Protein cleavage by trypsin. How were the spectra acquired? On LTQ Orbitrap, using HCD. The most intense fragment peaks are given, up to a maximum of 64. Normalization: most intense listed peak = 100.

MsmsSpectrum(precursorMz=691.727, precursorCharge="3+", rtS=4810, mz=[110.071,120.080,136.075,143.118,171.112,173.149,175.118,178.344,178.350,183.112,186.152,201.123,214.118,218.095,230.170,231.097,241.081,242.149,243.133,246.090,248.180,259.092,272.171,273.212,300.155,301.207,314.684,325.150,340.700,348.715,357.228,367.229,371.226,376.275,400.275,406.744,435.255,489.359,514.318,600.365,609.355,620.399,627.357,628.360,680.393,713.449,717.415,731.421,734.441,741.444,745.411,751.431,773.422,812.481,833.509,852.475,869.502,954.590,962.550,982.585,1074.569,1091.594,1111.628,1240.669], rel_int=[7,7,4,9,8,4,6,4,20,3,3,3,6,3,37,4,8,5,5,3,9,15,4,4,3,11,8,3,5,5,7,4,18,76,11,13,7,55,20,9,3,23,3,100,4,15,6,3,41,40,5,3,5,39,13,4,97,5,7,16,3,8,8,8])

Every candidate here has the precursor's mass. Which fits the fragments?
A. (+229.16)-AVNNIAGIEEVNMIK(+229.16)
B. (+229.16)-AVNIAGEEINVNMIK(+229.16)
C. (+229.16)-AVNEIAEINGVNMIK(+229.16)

Candidate A: (+229.16)-AVNNIAGIEEVNMIK(+229.16). Series b and y, matched ions: 17 for A, 9 for B and 9 for C.

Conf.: 99%
Fragment annotation: 628.36 (b4), 869.50 (b7), 376.28 (y1), 489.36 (y2), 734.44 (y4), 741.44 (b5), 812.48 (b6), 230.17 (intact tag), 620.40 (y3), 514.32 (b3), 982.59 (b8), 259.09 (internal-EE), 713.45 (a5), 833.51 (y5), 301.21 (b1), 400.28 (b2), 143.12 (internal-GI-CO), 600.37 (a4), 171.11 (internal-GI), 1240.67 (b10), 1111.63 (b9), 241.08 (internal-EE-H2O), 1091.59 (y7), 962.55 (y6), 214.12 (internal-VN), 717.42 (y4-NH3), 954.59 (a8), 243.13 (internal-IE), 242.15 (internal-IAG), 273.21 (a1), 852.48 (b7-NH3), 231.10 (internal-EE-CO), 300.16 (internal-GIE), 246.09 (internal-NM), 218.10 (internal-NM-CO), 1074.57 (y7-NH3)